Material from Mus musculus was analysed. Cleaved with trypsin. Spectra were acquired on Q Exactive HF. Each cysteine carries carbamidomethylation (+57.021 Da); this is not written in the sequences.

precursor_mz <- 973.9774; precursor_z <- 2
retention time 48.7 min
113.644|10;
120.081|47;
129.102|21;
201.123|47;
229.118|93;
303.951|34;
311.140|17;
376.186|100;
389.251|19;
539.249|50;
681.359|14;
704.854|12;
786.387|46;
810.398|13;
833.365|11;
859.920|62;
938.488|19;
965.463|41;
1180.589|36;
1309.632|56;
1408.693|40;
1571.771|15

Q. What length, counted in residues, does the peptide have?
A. 15 amino acid residues.

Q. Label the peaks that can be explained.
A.
120.081: immonium F
129.102: y_1-18
201.123: a_2
229.118: b_2
311.140: int FY
376.186: b_3
389.251: y_3
539.249: b_4
681.359: y_5
704.854: y_11(2+)
786.387: y_12(2+)
810.398: y_6
859.920: y_13(2+)
938.488: y_7
965.463: precursor-17(2+)
1180.589: y_9
1309.632: y_10
1408.693: y_11
1571.771: y_12

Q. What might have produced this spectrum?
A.
- DIFYVENQKEYENKK (near certain, 99%)

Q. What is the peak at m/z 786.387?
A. The peak at m/z 786.387 is y_12(2+): the last 12 residues (YVENQKEYENKK), charge 2+.

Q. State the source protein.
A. Phosphorylated adapter RNA export protein (Phax, Q9JJT9), residues 297 to 311.

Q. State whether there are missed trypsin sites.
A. The count is 2, after K9 and K14.